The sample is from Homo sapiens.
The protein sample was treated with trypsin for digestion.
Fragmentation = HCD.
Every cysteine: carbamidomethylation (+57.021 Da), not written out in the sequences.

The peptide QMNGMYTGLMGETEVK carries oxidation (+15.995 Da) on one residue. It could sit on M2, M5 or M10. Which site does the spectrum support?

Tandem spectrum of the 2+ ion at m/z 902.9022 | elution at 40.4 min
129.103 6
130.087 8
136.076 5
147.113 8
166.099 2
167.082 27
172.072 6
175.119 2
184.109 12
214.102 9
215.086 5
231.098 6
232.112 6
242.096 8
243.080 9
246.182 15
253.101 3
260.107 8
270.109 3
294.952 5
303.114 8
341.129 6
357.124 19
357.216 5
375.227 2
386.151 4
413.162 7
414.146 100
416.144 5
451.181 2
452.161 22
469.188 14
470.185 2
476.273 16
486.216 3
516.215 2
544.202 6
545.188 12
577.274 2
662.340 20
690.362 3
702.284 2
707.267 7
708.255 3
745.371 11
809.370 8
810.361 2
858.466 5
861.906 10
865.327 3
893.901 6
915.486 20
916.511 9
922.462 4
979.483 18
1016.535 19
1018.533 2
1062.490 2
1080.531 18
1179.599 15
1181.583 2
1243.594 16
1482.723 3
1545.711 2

Site: M10. Peptide: QMNGMYTGLM(ox)GETEVK. The ion evidence from y9 at 979.483, y10 at 1080.531 and y11 at 1243.594 matches a modified M10 and not a modification on M5. Ion(s) y9 at 979.483, y10 at 1080.531 and y11 at 1243.594: match for M10, no match for M2.

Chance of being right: 0.99
Marked peaks:
mz,ion
414.146,b4-NH3
915.486,y9-CH4SO
662.340,y6
1016.535,y10-CH4SO
357.124,b3-NH3
1080.531,y10
979.483,y9
1243.594,y11
476.273,y4
246.182,y2
1179.599,y11-CH4SO
545.188,b5-NH3
243.080,b2-NH3
303.114,int. MNG
242.096,b2-H2O
130.087,y1-NH3
260.107,b2
809.370,y7
147.113,y1
413.162,b4-H2O
707.267,b6-H2O
231.098,int. ET
544.202,b5-H2O
172.072,int. NG
893.901,prec-H2O++
129.103,y1-H2O
232.112,a2
357.216,y3-H2O
858.466,y8-CH4SO
136.076,Imm-Y
922.462,y8
708.255,b6-NH3
375.227,y3
1545.711,y14